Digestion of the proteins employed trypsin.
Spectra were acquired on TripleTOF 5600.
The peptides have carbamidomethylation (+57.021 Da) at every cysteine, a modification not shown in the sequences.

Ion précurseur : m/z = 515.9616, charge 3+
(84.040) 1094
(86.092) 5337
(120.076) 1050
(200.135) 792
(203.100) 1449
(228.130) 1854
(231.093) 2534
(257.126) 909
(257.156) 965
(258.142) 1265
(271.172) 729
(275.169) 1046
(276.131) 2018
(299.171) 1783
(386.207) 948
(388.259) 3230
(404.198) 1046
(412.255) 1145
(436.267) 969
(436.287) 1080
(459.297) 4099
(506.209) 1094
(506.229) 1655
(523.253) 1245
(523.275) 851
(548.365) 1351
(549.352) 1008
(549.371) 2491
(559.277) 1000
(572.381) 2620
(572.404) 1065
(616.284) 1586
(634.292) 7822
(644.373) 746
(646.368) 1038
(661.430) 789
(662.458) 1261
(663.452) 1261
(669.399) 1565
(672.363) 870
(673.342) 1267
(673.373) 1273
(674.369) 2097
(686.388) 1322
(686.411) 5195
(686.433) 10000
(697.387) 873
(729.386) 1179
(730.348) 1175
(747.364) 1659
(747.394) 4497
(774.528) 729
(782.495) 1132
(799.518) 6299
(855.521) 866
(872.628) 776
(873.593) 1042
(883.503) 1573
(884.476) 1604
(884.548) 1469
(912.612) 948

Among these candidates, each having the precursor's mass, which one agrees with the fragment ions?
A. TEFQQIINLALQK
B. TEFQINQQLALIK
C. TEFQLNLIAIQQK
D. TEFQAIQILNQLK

A
b and y ions with a match: 9 for A, 1 for B, 2 for C and 2 for D.

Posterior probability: 0.99
Interpreted peaks:
  203.100 a2
  258.142 y2-NH3
  275.169 y2
  388.259 y3
  404.198 int. FQQ
  459.297 y4
  506.229 b4
  572.381 y5
  616.284 b5-H2O
  634.292 b5
  669.399 y6-NH3
  686.411 y6
  730.348 b6-NH3
  747.364 b6
  782.495 y7-NH3
  799.518 y7
  912.612 y8